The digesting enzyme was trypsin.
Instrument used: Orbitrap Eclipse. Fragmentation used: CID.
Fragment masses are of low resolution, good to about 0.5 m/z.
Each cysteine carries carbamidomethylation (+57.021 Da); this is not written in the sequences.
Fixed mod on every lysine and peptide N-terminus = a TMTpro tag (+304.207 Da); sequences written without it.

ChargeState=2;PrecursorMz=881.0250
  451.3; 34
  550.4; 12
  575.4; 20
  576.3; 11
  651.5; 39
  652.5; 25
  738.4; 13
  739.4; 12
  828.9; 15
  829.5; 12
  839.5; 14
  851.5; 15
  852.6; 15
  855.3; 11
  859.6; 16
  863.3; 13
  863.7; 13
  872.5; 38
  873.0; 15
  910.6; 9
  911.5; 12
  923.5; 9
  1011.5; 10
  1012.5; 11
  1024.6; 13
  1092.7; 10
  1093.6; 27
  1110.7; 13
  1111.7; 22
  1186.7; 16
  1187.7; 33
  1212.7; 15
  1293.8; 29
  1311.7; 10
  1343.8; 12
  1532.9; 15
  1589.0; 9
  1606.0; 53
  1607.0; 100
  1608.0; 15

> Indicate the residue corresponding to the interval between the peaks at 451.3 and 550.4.
The difference is 99.1, which corresponds to valine (V), residue mass 99.1.

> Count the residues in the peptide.
11 residues in total.

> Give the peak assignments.
y1 at 451.3, y2 at 550.4, y3 at 651.5, y5 at 851.5, y8 at 1186.7, b3 at 575.4, b4 at 738.4, b5 at 839.5, b6 at 910.6, b7 at 1011.5, b8 at 1110.7, b8-18 at 1092.7, b8-17 at 1093.6, b10-17 at 1293.8, p-17^2 at 873.0

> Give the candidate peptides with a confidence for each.
NGVYTATVTVK 0.99

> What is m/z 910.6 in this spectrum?
m/z 910.6 is assigned as b6, that is, the first 6 residues (NGVYTA), charge 1+.

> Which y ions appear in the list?
y1, y2, y3, y5 and y8.

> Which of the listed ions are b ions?
b3, b4, b5, b6, b7 and b8.

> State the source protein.
Cytochrome (KY5_6931, A0A291QJP6), residues 556 to 566.